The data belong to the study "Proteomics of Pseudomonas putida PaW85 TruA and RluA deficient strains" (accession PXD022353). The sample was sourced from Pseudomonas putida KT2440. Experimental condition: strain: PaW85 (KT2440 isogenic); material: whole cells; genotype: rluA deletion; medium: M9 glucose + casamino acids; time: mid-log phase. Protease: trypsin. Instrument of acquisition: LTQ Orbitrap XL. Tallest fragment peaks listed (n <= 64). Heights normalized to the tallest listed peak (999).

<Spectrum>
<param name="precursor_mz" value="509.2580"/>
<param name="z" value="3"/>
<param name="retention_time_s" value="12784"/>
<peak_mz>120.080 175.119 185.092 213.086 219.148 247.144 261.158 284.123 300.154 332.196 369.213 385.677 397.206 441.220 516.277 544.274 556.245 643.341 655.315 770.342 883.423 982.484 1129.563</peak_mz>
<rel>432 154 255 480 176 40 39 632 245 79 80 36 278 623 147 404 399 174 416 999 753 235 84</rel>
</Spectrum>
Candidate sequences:
#1 PDALFVIDVDHER (99%)
Modified residues: none
Monoisotopic mass: 1524.7573 Da
Mass error: -3.3 ppm
Explained intensity: 100%
Backbone bonds with an ion: 10 of 12
Species: Pseudomonas putida
Precursor neutral mass: 1524.752 Da
Termini: one end was not made by the enzyme
Peak identities: 175.119 y(1) | 441.220 y(3) | 556.245 y(4) | 655.315 y(5) | 770.342 y(6) | 385.677 y(6)^2 | 883.423 y(7) | 982.484 y(8) | 1129.563 y(9) | 213.086 b(2) | 284.123 b(3) | 397.206 b(4) | 544.274 b(5) | 643.341 b(6) | 185.092 a(2) | 369.213 a(4) | 516.277 a(5) | 219.148 int. FV-28 | 247.144 int. FV | 261.158 int. LF | 300.154 int. DAL | 332.196 int. ALF | 120.080 Imm-F